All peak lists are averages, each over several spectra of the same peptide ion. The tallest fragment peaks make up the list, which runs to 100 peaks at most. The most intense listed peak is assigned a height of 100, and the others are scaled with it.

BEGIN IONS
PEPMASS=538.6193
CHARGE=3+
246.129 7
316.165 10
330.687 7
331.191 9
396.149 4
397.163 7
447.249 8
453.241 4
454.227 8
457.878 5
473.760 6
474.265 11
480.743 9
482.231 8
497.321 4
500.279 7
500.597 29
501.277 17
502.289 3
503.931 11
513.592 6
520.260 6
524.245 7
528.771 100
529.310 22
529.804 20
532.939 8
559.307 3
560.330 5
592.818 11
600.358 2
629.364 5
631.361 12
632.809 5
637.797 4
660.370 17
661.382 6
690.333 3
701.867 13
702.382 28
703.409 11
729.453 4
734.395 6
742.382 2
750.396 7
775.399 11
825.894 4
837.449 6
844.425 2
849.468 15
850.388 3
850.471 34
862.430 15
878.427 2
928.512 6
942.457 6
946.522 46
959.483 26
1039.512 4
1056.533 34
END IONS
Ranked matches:
1. NPAFKPPSDYRPPK (confidence 99%)
Molecular formula: C75H112N20O20 | Theoretical neutral mass: 1612.8362 Da | Matched intensity: 47% | Stretches of unproven order: A3-F4, Y10-K14
Peak labels:
| m/z | ion |
|---|---|
| 660.37 | y5 |
| 330.69 | y5^2 |
| 775.40 | y6 |
| 862.43 | y7 |
| 959.48 | y8 |
| 1056.53 | y9 |
| 528.77 | y9^2 |
| 592.82 | y10^2 |
| 701.87 | y12^2 |
| 750.40 | y13^2 |
| 500.60 | y13^3 |
| 844.43 | y7-H2O |
| 942.46 | y8-NH3 |
| 1039.51 | y9-NH3 |
| 520.26 | y9-NH3^2 |
| 734.40 | b7-H2O |
| 532.94 | p-NH3^3 |
| 316.17 | int. PAF |
| 397.16 | int. PPSD |
| 661.38 | y5 isotope |

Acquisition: Species sampled: Zea mays. Precursors were fragmented using CID.